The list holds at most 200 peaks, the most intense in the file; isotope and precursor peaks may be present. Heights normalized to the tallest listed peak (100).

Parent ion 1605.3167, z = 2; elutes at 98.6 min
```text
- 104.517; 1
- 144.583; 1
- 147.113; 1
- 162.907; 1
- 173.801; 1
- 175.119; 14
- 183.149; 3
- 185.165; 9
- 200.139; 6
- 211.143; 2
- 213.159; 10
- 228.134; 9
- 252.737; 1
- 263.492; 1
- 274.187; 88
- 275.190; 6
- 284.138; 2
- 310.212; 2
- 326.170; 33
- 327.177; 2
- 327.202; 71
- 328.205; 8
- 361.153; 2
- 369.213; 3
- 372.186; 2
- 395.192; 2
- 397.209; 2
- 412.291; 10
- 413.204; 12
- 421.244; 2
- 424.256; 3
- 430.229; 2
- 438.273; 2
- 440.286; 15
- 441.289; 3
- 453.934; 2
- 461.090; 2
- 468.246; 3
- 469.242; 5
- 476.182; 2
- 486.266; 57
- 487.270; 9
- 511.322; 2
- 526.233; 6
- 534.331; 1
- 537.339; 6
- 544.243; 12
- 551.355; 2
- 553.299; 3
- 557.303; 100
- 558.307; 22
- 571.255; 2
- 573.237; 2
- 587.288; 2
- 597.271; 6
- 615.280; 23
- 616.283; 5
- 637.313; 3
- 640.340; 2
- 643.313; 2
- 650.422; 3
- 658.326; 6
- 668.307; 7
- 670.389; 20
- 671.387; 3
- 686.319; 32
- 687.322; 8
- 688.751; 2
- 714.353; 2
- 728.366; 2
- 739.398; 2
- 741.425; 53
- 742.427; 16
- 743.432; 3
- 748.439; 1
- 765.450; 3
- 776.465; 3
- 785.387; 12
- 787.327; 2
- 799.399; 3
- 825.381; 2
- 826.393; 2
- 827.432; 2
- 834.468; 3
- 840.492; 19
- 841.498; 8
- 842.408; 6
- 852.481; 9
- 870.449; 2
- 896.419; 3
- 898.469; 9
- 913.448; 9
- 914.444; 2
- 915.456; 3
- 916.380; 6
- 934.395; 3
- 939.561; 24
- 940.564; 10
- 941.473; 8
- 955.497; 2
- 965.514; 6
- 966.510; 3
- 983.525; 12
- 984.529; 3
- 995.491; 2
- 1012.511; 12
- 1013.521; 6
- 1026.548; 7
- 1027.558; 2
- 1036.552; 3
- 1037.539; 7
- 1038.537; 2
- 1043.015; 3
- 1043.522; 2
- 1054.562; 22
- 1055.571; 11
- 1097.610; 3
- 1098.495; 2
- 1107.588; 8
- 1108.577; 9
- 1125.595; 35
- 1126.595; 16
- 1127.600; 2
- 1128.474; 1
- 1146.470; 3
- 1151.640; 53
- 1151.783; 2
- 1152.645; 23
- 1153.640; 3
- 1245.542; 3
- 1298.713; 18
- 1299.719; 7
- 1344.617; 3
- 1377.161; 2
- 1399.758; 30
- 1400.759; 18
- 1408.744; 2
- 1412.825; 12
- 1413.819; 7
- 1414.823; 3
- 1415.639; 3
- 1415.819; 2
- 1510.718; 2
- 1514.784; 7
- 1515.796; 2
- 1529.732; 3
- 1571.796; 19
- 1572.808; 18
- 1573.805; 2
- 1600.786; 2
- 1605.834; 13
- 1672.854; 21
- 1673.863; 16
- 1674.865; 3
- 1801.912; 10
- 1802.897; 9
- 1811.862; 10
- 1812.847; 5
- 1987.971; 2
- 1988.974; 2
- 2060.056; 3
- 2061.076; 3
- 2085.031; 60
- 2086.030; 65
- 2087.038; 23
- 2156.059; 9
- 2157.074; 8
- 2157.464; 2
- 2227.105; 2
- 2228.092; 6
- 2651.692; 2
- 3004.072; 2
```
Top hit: VINLPLDSMAAPWETGDTFPDVVAIAPDVR [0.99]
Molecular formula: C145H225N35O45S
Calculated mass: 3208.6115 Da
Share of listed intensity explained: 78%
Bond coverage: 25 of 29
Taxon: Homo sapiens
Order taken from the database: V1-I2, W13-E14, P20-D21, P27-D28
Marked peaks:
ion	m/z
y5	557.303
y2	274.187
b3	327.202
y19 isotope	2086.030
y19	2085.031
y4	486.266
y11	1151.640
y7	741.425
b11	1125.595
PLD internal	326.170
y13	1399.758
y9	939.561
PLDSMA internal	615.280
y11 isotope	1152.645
y19 2nd isotope	2087.038
b10	1054.562
y5 isotope	558.307
y16	1672.854
y6	670.389
y15	1571.796
y8	840.492
y15 isotope	1572.808
y12	1298.713
y13 isotope	1400.759
y16 isotope	1673.863
b11 isotope	1126.595
y7 isotope	742.427
b4	440.286
y1	175.119
PLDSM internal	544.243
PLDS internal	413.204
b9	983.525
b10 isotope	1055.571
y9 isotope	940.564
a4	412.291
b2	213.159
IN internal	228.134
b8	852.481
a2	185.165
y4 isotope	487.270
b11-NH3	1108.577
b3 isotope	328.205
b11-H2O	1107.588
y8 isotope	841.498
y12 isotope	1299.719
y14	1514.784
b10-NH3	1037.539
IN-CO internal	200.139
b9-H2O	965.514
b5	537.339
y2 isotope	275.190
y21 isotope	2228.092
y4-NH3	469.242
PLDSMA internal isotope	616.283
y6 isotope	671.387
LP-CO internal	183.149
b7	765.450
y7 2nd isotope	743.432
b9-H2O isotope	966.510
y11 2nd isotope	1153.640
b10-H2O	1036.552
b4 isotope	441.289
y16 2nd isotope	1674.865
y19²⁺	1043.015
b8-H2O	834.468
b6	650.422
b9 isotope	984.529
y14 isotope	1515.796
y26-NH3²⁺	1377.161
y18	1987.971
y15 2nd isotope	1573.805
INLP internal	438.273
PLD internal isotope	327.177
y21	2227.105
y18 isotope	1988.974
PW internal	284.138
y19²⁺ isotope	1043.522
b10-NH3 isotope	1038.537
IAPD internal	397.209
b11 2nd isotope	1127.600
y3-NH3	372.186
SMAA internal	361.153
LP internal	211.143

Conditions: Sample species: Homo sapiens. Experimental condition: extract: depleted plasma, basic reversed-phase peptide fraction; fraction: 5. Digestion of the proteins employed trypsin. Method used for fragmentation: HCD.